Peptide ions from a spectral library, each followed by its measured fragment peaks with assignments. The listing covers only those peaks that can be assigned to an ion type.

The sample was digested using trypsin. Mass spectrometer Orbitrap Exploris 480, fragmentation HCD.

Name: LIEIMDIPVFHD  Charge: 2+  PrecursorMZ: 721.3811
102.056[11.2] <E immonium>
110.072[12.2] <H immonium>
120.082[19.3] <F immonium>
197.130[21.4] <internal PV>
199.182[92.5] <a2>
215.141[23.4] <internal IE-28>
227.177[71.2] <b2>
243.136[24.2] <internal IE>
271.106[31.2] <y2>
356.220[54.7] <b3>
418.175[29.0] <y3>
489.205[17.6] <internal EIMD>
614.297[100.0] <y5>
727.380[25.0] <y6>
842.407[20.5] <y7>
973.457[28.9] <y8>
1086.533[20.6] <y9>
1215.574[17.4] <y10>
1216.586[22.2] <y10 iso1>
Confidence in the match: 99%

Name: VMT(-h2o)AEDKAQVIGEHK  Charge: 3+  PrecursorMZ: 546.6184
101.108[12.4] <K immonium>
104.054[61.7] <M immonium>
110.072[56.0] <H immonium>
129.103[100.0] <y1-18>
130.088[16.8] <y1-17>
147.114[31.3] <y1>
155.083[12.1] <internal T(-h2o)A>
203.123[29.2] <a2>
231.118[10.3] <b2>
244.131[9.5] <internal DK>
266.163[15.9] <y2-18>
284.174[49.5] <y2>
324.134[11.8] <internal GEH>
452.230[10.8] <y4-18>
469.913[13.1] <y13(3+)>
470.238[67.9] <y4>
478.733[15.2] <b9(2+)>
505.293[11.8] <y9(2+)>
513.595[65.5] <y14(3+)>
562.809[15.7] <y10(2+)>
565.314[17.5] <y5-18>
583.325[58.9] <y5>
618.325[17.9] <y11-18(2+)>
627.330[21.0] <y11(2+)>
629.268[10.6] <b6>
654.326[12.5] <y12-17(2+)>
662.847[21.4] <y12(2+)>
682.391[42.7] <y6>
704.368[17.2] <y13(2+)>
704.871[20.2] <y13(2+) iso1>
760.886[18.2] <y14-18(2+)>
761.379[25.2] <y14-17(2+)>
769.889[99.8] <y14(2+)>
793.427[13.7] <y7-17>
810.444[27.1] <y7>
881.490[29.2] <y8>
956.460[12.6] <b9>
Confidence in the match: 85%

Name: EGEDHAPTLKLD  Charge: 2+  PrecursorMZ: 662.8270
102.055[12.0] <a1>
110.072[14.5] <H immonium>
242.188[18.9] <internal LK>
247.130[44.4] <y2>
375.227[30.8] <y3>
440.291[11.8] <internal PTLK>
539.765[21.4] <b10(2+)>
550.193[30.0] <b5-18>
553.372[18.4] <internal PTLKL>
568.200[28.6] <b5>
587.303[70.4] <b11-18(2+)>
596.307[60.4] <b11(2+)>
598.305[16.7] <y11(2+)>
611.241[24.0] <a6>
621.228[42.6] <b6-18>
639.241[100.0] <b6>
653.824[55.6] <precursor-18(2+)>
686.413[36.7] <y6>
757.451[19.7] <y7>
932.408[52.6] <b9-18>
950.428[95.0] <b9>
Confidence in the match: 99%

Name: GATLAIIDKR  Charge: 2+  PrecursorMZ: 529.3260
101.072[9.4] <a2>
157.135[8.5] <internal LA-28>
158.093[4.1] <y1-17>
175.120[19.6] <y1>
185.130[7.3] <internal LA>
187.145[15.0] <internal TL-28>
197.130[4.0] <internal TL-18>
201.125[7.2] <internal ID-28>
212.104[19.9] <b3-18>
215.140[12.9] <internal TL>
229.119[4.4] <internal ID>
230.115[35.0] <b3>
303.216[56.3] <y2>
315.206[5.3] <a4>
325.188[12.7] <b4-18>
343.201[5.1] <b4>
358.232[8.7] <y6(2+)>
386.242[6.1] <a5>
396.225[10.1] <b5-18>
414.238[7.5] <b5>
414.770[17.2] <y7(2+)>
418.243[6.2] <y3>
465.295[13.7] <y8(2+)>
509.304[3.8] <b6-18>
520.315[3.6] <precursor-18(2+)>
531.328[26.9] <y4>
644.411[53.3] <y5>
715.450[100.0] <y6>
828.532[23.7] <y7>
929.585[8.0] <y8>
Confidence in the match: 99%

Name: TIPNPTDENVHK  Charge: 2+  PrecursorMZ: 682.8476
110.072[3.8] <H immonium>
129.103[2.3] <y1-18>
130.087[1.3] <y1-17>
147.113[4.2] <y1>
184.109[12.5] <internal PN-28>
187.145[36.1] <a2>
212.104[66.5] <internal PN>
215.141[8.1] <b2>
266.163[2.0] <y2-18>
284.173[5.1] <y2>
314.138[1.1] <internal PTD>
383.245[1.1] <y3>
461.228[2.4] <y8-18(2+)>
470.233[26.1] <y8(2+)>
497.286[2.8] <y4>
518.244[2.7] <y9-18(2+)>
518.741[5.2] <y9-17(2+)>
527.255[10.9] <y9(2+)>
566.776[7.7] <y10-18(2+)>
567.269[14.6] <y10-17(2+)>
575.781[71.0] <y10(2+)>
608.321[1.4] <y5-18>
626.329[6.1] <y5>
632.319[1.3] <y11(2+)>
656.291[3.5] <internal PTDENV>
741.357[5.5] <y6>
824.399[1.1] <y7-18>
842.405[6.9] <y7>
921.450[7.4] <y8-18>
939.458[100.0] <y8>
1036.481[1.4] <y9-17>
1053.500[8.2] <y9>
1132.540[1.6] <y10-18>
1133.537[1.8] <y10-17>
1150.555[30.9] <y10>
Confidence in the match: 99%

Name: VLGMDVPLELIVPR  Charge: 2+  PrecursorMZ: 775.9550
104.053[2.1] <M immonium>
185.165[19.2] <a2>
213.161[10.9] <b2>
270.181[9.9] <b3>
272.172[7.4] <y2>
304.097[6.4] <internal GMD>
371.241[5.1] <y3>
403.166[4.7] <internal GMDV>
417.184[5.0] <internal LGMD>
468.803[6.0] <y8(2+)>
488.259[4.2] <a5>
498.237[4.3] <b5-18>
516.248[11.3] <b5>
587.328[3.8] <a6>
597.413[5.5] <y5>
615.319[4.5] <b6>
839.543[2.9] <y7>
936.590[100.0] <y8>
1035.660[11.6] <y9>
1150.689[19.2] <y10>
1338.745[25.7] <y12>
Confidence in the match: 99%